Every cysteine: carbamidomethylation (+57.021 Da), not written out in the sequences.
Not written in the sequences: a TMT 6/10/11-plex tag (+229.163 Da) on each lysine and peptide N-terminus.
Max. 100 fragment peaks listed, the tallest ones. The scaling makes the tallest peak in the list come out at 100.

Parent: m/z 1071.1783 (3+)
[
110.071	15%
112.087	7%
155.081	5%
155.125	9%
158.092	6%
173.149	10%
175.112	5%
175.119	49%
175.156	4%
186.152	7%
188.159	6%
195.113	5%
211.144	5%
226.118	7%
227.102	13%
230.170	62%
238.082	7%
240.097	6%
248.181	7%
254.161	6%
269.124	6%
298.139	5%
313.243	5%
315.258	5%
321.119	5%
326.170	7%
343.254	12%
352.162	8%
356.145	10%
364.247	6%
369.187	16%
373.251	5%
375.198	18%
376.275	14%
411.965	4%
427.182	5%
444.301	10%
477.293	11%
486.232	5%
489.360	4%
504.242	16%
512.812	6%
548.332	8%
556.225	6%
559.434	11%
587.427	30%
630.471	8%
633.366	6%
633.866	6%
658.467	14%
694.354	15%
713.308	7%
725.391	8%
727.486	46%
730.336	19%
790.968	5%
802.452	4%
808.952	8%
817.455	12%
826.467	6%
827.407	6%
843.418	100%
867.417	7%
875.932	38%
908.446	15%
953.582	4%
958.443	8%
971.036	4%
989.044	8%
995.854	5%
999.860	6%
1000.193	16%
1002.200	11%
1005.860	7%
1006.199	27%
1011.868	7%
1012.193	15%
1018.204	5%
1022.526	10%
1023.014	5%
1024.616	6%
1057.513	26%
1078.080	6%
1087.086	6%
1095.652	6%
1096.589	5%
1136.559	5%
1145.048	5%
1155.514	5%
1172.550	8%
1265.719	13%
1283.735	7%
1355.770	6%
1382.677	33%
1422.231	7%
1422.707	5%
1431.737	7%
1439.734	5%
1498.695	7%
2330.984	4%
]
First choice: KAS(ph)PEAAST(ph)PRDPIDVDLPEEAER [90%]; else KAS(ph)PEAAS(ph)TPRDPIDVDLPEEAER [10%]
Mods: phosphorylation on S3 and phosphorylation on T9
Formula: C125[13C]8H219N33[15N]2O52P2
Theoretical neutral mass: 3210.5253 Da
Precursor mass error: -3.8 ppm
Explained intensity: 60%
Backbone bonds with an ion: 13 of 23
Species: Homo sapiens
Neutral mass: 3210.513 Da
Fragment matches for the leading candidate: {"y7": 843.418, "intact tag": 230.170, "y1": 175.119, "b3-H3PO4": 727.486, "y15 2+": 875.932, "y12": 1382.677, "b1": 587.427, "y9": 1057.513, "y6": 730.336, "y3": 375.198, "PRD internal": 369.187, "y4": 504.242, "PRDPID internal": 694.354, "b2": 658.467, "PE internal": 227.102, "a1": 559.434, "b5-H3PO4 2+": 477.293, "PEE internal": 356.145, "b7-H3PO4 2+": 548.332, "y10": 1172.550, "y8": 958.443, "a2": 630.471, "immonium R-NH3": 112.087, "DPI internal": 326.170, "y6-NH3": 713.308, "y15-NH3 2+": 867.417, "b6-H3PO4": 1024.616, "y1-NH3": 158.092, "PEEAE internal": 556.225, "b3-H3PO4 2+": 364.247, "y14 2+": 827.407, "b6-H3PO4 2+": 512.812, "b7-H3PO4": 1095.652, "PR internal": 254.161, "PEA internal": 298.139, "y4-H2O": 486.232, "y21-H3PO4 2+": 1145.048, "PI internal": 211.144, "PEEA internal": 427.182, "y10-NH3": 1155.514, "b5-H3PO4": 953.582}

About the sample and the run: Sample: Homo sapiens. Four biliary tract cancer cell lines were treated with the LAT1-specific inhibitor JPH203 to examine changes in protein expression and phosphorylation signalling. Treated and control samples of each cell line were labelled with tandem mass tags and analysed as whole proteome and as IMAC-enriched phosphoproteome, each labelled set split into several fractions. Experimental condition: strain: HuCCT1; material: biliary tract cancer cells; extract: IMAC phosphopeptide enrichment. Digested with trypsin. MS used: Q Exactive.